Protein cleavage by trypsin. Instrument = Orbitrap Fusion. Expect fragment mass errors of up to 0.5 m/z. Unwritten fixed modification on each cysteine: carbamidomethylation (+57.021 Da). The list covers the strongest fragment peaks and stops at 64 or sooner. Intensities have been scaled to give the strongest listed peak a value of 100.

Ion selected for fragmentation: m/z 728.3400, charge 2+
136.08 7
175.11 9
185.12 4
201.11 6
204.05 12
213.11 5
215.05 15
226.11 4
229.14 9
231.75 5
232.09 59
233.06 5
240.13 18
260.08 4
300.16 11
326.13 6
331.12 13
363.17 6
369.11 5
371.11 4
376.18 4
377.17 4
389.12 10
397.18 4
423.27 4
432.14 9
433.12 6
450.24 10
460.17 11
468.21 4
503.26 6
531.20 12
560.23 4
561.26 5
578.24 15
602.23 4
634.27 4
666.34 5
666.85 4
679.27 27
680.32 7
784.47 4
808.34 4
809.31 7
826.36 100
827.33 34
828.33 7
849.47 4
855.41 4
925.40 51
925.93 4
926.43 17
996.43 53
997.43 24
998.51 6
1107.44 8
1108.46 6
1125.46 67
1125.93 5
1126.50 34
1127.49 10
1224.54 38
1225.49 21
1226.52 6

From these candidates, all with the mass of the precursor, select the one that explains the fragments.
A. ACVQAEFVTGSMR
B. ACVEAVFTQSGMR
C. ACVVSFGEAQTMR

Candidate B. Ion types: b and y; matched: 9 for A, 14 for B and 6 for C.

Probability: 0.99
Ions assigned:
175.11 y1+
204.05 a2+
215.05 b2-NH3+
232.09 b2+
331.12 b3+
363.17 y3+
432.14 a4+ or y4-H2O+
450.24 y4+
460.17 b4+
503.26 a5+
531.20 b5+
560.23 y5-H2O+
561.26 y5-NH3+
578.24 y5+
602.23 a6+
679.27 y6+
680.32 y6+ isotope
808.34 y7-H2O+
809.31 y7-NH3+
826.36 y7+
827.33 y7+ isotope
925.40 y8+
996.43 y9+
997.43 y9+ isotope
1107.44 y10-H2O+
1125.46 y10+
1224.54 y11+
1225.49 y11+ isotope